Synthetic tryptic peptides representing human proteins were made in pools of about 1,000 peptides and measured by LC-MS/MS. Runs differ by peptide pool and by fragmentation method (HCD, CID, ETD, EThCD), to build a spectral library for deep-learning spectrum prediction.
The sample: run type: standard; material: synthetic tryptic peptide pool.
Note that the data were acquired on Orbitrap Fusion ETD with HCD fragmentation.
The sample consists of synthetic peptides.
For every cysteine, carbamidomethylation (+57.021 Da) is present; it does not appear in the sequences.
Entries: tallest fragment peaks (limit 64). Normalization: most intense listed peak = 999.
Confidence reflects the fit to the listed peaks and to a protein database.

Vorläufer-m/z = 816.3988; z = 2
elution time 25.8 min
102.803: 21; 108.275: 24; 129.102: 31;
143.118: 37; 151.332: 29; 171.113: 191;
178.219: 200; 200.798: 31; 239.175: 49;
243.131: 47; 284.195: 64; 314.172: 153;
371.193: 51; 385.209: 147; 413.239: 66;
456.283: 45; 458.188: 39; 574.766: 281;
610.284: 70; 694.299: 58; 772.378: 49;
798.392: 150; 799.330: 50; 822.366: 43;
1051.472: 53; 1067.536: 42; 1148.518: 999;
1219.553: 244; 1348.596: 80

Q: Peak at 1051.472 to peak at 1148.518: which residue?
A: The residue mass of proline (P) is 97.053, which matches the gap of 97.046.

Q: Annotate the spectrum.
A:
y5: 694.299
y6: 822.366
y8: 1051.472
y9: 1148.518
y9²⁺: 574.766
y10: 1219.553
y10²⁺: 610.284
y11: 1348.596
b2: 171.113
b3: 284.195
b4: 413.239
y1-H2O: 129.102
a2: 143.118
internal-LE: 243.131
internal-ALE: 314.172
internal-ALEA: 385.209

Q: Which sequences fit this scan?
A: VALEAPTQQCVQCK
Probability: 99%

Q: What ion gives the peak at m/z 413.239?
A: m/z 413.239 is identified as b4, representing the first 4 residues (VALE), charge 1+.

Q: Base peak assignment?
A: The signal at m/z 1148.518 is annotated y9: the last 9 residues (PTQQCVQCK), charge 1+.

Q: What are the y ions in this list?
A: y5, y6, y8, y9, y10 and y11.